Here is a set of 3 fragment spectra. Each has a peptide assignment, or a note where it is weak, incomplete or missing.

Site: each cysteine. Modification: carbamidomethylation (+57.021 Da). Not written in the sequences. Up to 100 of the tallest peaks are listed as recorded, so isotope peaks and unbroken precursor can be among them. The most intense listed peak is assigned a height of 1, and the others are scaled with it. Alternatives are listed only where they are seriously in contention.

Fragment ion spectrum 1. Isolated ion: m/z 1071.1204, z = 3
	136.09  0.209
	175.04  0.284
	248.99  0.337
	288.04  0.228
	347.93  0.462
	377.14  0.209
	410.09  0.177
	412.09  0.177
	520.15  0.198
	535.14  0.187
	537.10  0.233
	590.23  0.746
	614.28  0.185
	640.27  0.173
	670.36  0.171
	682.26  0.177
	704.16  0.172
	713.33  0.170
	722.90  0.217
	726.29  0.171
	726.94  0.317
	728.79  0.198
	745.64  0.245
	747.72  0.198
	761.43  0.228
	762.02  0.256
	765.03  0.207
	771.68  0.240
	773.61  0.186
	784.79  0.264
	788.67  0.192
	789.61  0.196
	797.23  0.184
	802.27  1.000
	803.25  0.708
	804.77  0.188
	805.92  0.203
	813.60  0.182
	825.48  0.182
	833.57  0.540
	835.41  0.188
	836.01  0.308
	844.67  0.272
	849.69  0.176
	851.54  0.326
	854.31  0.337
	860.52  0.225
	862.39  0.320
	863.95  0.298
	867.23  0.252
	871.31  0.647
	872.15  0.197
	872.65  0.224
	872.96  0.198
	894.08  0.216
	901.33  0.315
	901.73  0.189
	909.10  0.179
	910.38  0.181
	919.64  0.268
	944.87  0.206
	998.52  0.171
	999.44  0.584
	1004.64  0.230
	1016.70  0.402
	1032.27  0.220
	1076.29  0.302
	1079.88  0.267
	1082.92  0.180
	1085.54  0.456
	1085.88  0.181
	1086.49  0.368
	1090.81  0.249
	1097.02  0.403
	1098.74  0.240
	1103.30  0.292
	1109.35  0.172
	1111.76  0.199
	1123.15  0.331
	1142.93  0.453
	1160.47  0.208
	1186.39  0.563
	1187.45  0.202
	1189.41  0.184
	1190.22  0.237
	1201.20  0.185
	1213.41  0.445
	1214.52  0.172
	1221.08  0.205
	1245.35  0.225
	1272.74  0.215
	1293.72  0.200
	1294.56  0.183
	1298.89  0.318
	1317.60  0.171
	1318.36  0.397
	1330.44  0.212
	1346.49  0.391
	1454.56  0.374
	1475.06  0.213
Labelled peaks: 136.09 [Imm-Y]; 175.04 [y1]; 248.99 [a2]; 590.23 [y6]; 788.67 [b14-H2O²⁺]; 802.27 [y8]; 901.33 [y9]; 998.52 [y10]; 1085.54 [y11]; 1186.39 [y12]; 1187.45 [y12 iso1]; 1317.60 [y13]; 1454.56 [y14]
Candidate sequences:
1. IYAEM[+15.9949]VGYGM[+15.9949]TCDAYHMTSPVPDGEGATR: moderate
2. IYAEMVGYGM[+15.9949]TCDAYHM[+15.9949]TSPVPDGEGATR: very weak

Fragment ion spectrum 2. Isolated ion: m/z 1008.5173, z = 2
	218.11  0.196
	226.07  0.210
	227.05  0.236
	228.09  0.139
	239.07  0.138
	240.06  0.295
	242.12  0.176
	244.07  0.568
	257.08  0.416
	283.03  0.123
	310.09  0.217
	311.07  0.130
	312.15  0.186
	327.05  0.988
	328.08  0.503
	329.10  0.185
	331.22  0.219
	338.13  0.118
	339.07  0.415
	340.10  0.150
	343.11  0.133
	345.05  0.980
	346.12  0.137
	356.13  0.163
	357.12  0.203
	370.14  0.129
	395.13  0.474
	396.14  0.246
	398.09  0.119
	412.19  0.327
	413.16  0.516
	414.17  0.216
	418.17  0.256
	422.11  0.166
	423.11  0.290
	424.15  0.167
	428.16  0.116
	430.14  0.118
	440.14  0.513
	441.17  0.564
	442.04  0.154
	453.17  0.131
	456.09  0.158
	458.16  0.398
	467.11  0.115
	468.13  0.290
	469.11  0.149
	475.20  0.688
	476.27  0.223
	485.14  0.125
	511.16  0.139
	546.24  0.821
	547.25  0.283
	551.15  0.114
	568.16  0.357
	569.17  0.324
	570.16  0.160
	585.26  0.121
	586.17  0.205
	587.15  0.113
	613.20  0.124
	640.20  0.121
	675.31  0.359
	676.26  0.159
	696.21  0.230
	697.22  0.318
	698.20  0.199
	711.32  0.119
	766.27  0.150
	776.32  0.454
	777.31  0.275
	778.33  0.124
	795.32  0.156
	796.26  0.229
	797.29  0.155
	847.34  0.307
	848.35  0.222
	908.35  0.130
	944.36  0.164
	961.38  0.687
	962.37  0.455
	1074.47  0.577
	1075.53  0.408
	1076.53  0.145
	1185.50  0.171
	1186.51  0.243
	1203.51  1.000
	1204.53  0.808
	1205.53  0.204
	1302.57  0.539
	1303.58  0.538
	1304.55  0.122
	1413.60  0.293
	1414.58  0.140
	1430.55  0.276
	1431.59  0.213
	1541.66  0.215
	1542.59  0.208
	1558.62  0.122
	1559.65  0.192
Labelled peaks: 218.11 [y2]; 226.07 [b2-H2O]; 227.05 [b2-NH3]; 244.07 [b2]; 327.05 [b3-H2O]; 331.22 [y3]; 345.05 [b3]; 418.17 [y4]; 430.14 [a4]; 440.14 [b4-H2O]; 441.17 [b4-NH3]; 442.04 [b4-NH3 iso1]; 458.16 [b4]; 475.20 [y5]; 476.27 [y5 iso1]; 546.24 [y6]; 547.25 [y6 iso1]; 568.16 [b5-H2O]; 586.17 [b5]; 675.31 [y7]; 676.26 [y7 iso1]; 696.21 [b6-H2O]; 697.22 [b6-NH3]; 776.32 [y8]; 777.31 [y8 iso1]; 795.32 [b7-H2O]; 796.26 [b7-NH3]; 847.34 [y9]; 944.36 [y10-NH3 or y18²⁺]; 961.38 [y10]; 962.37 [y10 iso1]; 1074.47 [y11]; 1075.53 [y11 iso1]; 1185.50 [y12-H2O]; 1186.51 [y12-NH3]; 1203.51 [y12]; 1204.53 [y12 iso1]; 1302.57 [y13]; 1303.58 [y13 iso1]; 1413.60 [y14-NH3]; 1414.58 [y14-NH3 iso1]; 1430.55 [y14]; 1431.59 [y14 iso1]; 1541.66 [b14]; 1542.59 [b14 iso1]; 1558.62 [y15]
Candidate sequences:
1. QDTIQQVEINATEAGSLAK: very strong
Intensity explained: 62%
Residues whose order the peaks leave open: Q1-D2, A18-K19

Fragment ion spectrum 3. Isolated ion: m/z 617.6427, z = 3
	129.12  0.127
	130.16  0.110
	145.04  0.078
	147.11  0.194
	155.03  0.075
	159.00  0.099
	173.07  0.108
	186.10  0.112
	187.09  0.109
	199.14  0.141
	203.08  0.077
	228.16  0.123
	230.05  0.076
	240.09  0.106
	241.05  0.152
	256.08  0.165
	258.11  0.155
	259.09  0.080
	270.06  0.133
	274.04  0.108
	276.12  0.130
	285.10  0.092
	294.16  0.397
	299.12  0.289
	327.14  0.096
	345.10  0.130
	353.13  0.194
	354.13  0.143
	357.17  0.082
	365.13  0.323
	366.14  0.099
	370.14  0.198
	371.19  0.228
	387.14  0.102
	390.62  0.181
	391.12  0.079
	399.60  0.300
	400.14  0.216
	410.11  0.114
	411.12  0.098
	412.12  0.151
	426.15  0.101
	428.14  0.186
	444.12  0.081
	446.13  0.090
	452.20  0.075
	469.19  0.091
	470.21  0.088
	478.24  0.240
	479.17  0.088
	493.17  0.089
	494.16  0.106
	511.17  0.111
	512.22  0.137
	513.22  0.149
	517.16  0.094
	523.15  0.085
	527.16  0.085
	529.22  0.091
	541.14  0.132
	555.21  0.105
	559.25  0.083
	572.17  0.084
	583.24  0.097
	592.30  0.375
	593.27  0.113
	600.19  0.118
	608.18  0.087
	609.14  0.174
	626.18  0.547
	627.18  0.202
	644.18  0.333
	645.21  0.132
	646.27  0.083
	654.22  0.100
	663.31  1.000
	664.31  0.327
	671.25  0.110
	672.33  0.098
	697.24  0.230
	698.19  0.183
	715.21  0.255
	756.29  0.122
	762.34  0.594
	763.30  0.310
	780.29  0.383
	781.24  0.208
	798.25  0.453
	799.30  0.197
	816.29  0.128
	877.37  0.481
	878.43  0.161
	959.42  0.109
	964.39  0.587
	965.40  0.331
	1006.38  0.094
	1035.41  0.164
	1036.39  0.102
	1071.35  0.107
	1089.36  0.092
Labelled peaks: 147.11 [y1]; 230.05 [a2]; 258.11 [b2]; 276.12 [y2-H2O]; 294.16 [y2]; 353.13 [b3-H2O]; 365.13 [y3]; 366.14 [y3 iso1]; 371.19 [b3]; 410.11 [b4-H2O]; 428.14 [b4]; 444.12 [b9²⁺]; 478.24 [y4]; 479.17 [y4 iso1]; 511.17 [b5-H2O]; 529.22 [b5]; 592.30 [y5]; 593.27 [y5 iso1]; 626.18 [b6-H2O]; 644.18 [b6]; 645.21 [b6 iso1]; 663.31 [y6]; 664.31 [y6 iso1]; 697.24 [b7-H2O]; 715.21 [b7]; 762.34 [y7]; 763.30 [y7 iso1]; 798.25 [b8-H2O]; 816.29 [b8]; 877.37 [y8]; 878.43 [y8 iso1]; 964.39 [y9]; 965.40 [y9 iso1]; 1035.41 [y10]; 1036.39 [y10 iso1]; 1071.35 [b11-H2O]; 1089.36 [b11]
Candidate sequences:
1. QELGTDATASDVANLAFK: very strong
Intensity explained: 54%
Residues whose order the peaks leave open: Q1-E2

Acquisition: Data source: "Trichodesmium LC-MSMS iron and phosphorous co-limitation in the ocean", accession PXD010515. Organism(s): Trichodesmium erythraeum IMS101. Conditions of this sample: strain: IMS101. Protein digestion was performed with trypsin. Run on Orbitrap Fusion. Fragment masses are of low resolution, good to about 0.5 m/z.